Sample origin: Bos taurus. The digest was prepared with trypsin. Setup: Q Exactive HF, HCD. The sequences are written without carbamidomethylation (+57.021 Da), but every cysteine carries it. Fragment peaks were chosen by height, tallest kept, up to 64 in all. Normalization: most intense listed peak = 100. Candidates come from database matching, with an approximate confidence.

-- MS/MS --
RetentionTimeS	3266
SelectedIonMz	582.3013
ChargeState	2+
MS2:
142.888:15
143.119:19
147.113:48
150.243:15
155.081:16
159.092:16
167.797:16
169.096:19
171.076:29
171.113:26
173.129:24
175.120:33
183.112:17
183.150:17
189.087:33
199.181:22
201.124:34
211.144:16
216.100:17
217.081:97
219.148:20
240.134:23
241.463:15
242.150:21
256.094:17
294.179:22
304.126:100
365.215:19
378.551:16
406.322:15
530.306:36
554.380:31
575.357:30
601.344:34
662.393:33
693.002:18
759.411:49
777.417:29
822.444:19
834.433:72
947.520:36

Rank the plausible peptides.
TDLGDSPLAFK
Posterior probability: 99%

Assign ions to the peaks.
- y1, 147.113
- y2, 294.179
- y3, 365.215
- y5, 575.357
- y6, 662.393
- y7, 777.417
- y8, 834.433
- y9, 947.520
- b2, 217.081
- y7-H2O, 759.411
- a2, 189.087

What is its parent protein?
Sortilin-related receptor (SORL1, A0AAA9TD06), residues 1850 to 1860.

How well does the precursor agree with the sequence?
Using the theoretical m/z of 582.3008, one obtains an error of +0.9 ppm.